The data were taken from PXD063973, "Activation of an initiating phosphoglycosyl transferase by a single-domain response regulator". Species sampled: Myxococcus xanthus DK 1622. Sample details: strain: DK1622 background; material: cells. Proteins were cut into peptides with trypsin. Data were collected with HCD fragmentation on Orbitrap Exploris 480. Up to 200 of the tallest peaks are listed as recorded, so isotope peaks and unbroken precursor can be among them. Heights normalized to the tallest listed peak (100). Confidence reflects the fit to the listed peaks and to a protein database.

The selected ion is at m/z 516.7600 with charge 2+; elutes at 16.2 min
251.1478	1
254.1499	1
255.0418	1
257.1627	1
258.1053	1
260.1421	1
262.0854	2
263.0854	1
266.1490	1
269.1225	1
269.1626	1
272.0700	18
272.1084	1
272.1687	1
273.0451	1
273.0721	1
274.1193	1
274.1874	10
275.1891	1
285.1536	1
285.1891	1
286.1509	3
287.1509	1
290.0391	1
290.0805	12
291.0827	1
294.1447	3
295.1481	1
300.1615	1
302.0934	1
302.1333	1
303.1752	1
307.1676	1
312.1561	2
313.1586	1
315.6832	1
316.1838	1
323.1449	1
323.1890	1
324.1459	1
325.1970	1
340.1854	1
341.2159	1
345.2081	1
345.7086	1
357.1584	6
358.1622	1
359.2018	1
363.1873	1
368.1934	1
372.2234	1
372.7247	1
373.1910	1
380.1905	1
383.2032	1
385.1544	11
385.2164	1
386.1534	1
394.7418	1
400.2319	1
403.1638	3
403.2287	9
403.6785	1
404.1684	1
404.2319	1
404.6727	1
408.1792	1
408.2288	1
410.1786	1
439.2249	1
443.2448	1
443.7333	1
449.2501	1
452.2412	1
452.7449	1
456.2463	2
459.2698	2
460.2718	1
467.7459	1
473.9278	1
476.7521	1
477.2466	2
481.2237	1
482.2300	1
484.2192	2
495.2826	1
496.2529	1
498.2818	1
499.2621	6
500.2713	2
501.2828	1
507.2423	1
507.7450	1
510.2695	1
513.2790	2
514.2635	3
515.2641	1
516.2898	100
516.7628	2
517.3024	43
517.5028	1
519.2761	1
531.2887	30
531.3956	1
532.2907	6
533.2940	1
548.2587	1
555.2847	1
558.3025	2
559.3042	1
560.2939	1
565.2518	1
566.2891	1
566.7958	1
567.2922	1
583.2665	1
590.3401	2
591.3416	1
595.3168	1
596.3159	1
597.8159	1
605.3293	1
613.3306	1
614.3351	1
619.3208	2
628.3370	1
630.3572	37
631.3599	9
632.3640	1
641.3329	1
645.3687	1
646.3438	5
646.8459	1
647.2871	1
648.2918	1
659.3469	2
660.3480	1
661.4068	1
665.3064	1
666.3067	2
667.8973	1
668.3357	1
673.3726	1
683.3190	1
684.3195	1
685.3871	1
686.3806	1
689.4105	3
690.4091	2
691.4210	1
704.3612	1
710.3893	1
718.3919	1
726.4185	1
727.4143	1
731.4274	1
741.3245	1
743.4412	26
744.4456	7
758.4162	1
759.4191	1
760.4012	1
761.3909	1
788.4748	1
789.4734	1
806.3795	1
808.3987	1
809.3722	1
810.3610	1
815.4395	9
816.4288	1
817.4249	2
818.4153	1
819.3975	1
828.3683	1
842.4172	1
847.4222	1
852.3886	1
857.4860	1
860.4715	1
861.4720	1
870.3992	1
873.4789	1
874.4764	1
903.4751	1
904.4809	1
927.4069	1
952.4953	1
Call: EC[Carbamidomethyl]IVQEVR
Estimated confidence: 70%
Other possibilities: EC[Carbamidomethyl]LVQEVR [30%]
Leucine and isoleucine cannot be told apart here.
Measured neutral mass: 1031.505 Da
Ions assigned (best match): 257.16 (y2-NH3+); 262.09 (a2+); 266.15 (y4++); 272.07 (b2-H2O+); 274.19 (y2+); 275.19 (y2+ isotope); 290.08 (b2+); 291.08 (b2+ isotope); 307.17 (y5-NH3++); 315.68 (y5++); 316.18 (y5++ isotope); 341.22 (IVQ internal); 372.22 (y6++); 373.19 (C[Carbamidomethyl]IV internal); 385.15 (b3-H2O+); 385.22 (y3-H2O+); 403.16 (b3+); 403.23 (y3+); 404.17 (b3+ isotope); 404.23 (y3+ isotope); 443.73 (y7-NH3++); 452.24 (y7++); 452.74 (y7++ isotope); 456.25 (VQEV internal); 484.22 (b4-H2O+); 513.28 (y4-H2O+); 514.26 (y4-NH3+); 515.26 (y4-NH3+ isotope); 516.76 (p++); 531.29 (y4+); 532.29 (y4+ isotope); 533.29 (y4+ 2nd isotope); 613.33 (y5-NH3+); 614.34 (y5-NH3+ isotope); 630.36 (y5+); 631.36 (y5+ isotope); 632.36 (y5+ 2nd isotope); 726.42 (y6-NH3+); 741.32 (b6-H2O+); 743.44 (y6+); 744.45 (y6+ isotope); 903.48 (y7+); 904.48 (y7+ isotope)
Looks chimeric with: RAPPPAVVVTGTPAGR [z=3] - 303.18 (y3+); 325.20 (b3+); 400.23 (y4+); 558.30 (y6+); 590.34 (b6+); 659.35 (y7+); 689.41 (b7+); 758.42 (y8+); 788.47 (b8+); 857.49 (y9+)